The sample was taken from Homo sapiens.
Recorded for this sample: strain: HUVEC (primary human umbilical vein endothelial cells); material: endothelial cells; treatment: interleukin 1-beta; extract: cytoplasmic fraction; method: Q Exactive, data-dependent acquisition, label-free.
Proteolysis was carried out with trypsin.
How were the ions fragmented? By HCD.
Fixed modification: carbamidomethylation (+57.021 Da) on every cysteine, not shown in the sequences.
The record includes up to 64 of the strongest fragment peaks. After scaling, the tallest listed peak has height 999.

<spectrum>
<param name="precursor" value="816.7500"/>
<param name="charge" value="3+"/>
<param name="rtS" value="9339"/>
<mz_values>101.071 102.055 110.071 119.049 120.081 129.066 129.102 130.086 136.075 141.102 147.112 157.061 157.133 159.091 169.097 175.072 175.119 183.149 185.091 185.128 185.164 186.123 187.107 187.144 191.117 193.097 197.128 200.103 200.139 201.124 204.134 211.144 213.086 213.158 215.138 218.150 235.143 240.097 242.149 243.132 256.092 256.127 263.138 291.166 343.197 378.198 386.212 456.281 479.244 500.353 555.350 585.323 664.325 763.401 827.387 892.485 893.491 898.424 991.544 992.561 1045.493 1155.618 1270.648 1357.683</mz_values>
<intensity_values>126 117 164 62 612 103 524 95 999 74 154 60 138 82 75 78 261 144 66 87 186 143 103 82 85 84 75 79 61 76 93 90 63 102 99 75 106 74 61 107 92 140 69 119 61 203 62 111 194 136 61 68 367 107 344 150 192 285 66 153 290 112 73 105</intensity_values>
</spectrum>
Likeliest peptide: IVKDVLEGYN(+0.98)GTIFAYGQTSSGK [98%]
Mods: deamidation on N10
Theoretical neutral mass: 2447.2220 Da
Error: +2.5 ppm
Backbone bonds with an ion: 12 of 22
Measured neutral mass: 2447.228 Da
Residues whose order the peaks leave open: I1-V2, K3-D4, L6-I13, G17-Q18
Peak assignments: 101.071: Imm-Q, 102.055: Imm-E, 120.081: Imm-F, 129.102: y1-H2O, 130.086: y1-NH3, 136.075: Imm-Y, 147.112: y1, 157.061: internal SS-H2O, 175.072: internal SS, 185.164: a2, 186.123: y2-H2O, 187.107: y2-NH3, 187.144: internal TI-CO, 197.128: internal TI-H2O, 204.134: y2, 213.158: b2, 215.138: internal TI, 243.132: internal LE, 291.166: y3, 343.197: internal VKD, 378.198: y4, 456.281: b4, 479.244: y5, 555.350: b5, 664.325: y7, 827.387: y8, 898.424: y9, 1045.493: y10